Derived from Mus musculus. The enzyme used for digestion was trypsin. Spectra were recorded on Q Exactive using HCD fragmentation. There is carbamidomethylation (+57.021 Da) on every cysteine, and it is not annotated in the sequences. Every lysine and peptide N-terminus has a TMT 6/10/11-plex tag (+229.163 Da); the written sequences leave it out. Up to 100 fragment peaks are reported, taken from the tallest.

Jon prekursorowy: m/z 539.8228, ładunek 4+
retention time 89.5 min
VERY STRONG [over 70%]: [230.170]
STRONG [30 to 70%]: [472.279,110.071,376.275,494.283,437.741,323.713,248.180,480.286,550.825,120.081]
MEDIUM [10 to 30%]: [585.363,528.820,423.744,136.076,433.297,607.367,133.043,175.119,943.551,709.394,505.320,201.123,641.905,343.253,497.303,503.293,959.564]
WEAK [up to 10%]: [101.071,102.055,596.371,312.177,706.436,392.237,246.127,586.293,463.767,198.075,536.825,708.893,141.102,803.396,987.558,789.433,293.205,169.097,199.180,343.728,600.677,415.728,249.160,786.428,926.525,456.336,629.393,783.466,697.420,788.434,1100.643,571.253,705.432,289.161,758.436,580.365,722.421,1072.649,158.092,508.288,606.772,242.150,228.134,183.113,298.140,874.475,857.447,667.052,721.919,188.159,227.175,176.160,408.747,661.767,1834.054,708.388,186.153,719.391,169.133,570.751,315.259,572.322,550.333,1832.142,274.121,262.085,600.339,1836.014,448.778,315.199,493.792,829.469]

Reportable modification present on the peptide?
None to report.

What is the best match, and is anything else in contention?
RAGVTCIILPAENRK (prob. 99%)

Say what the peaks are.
{"imm E": 102.055, "imm C(cam)": 133.043, "internal-AGV": 228.134, "whole tag": 230.170, "internal-PAE": 298.140, "y3-NH3^2": 315.199, "y3^2": 323.713, "y1": 376.275, "b6^2": 437.741, "y6-NH3^2": 463.767, "y6^2": 472.279, "b7^2": 494.283, "b3-NH3": 497.303, "y7^2": 528.820, "b8^2": 550.825, "y8^2": 585.363, "b4-NH3": 596.371, "b9^2": 607.367, "y3-NH3": 629.393, "y9^2": 641.905, "b5-NH3": 697.420, "y10^2": 721.919, "y10^2+i": 722.421, "y4-NH3": 758.436, "y5-NH3": 829.469, "b6-NH3": 857.447, "b6": 874.475, "y6-NH3": 926.525, "y6": 943.551, "a7": 959.564, "b7": 987.558, "a8": 1072.649, "b8": 1100.643}

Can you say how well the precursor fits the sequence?
Calc. m/z 539.8239, error -2.1 ppm.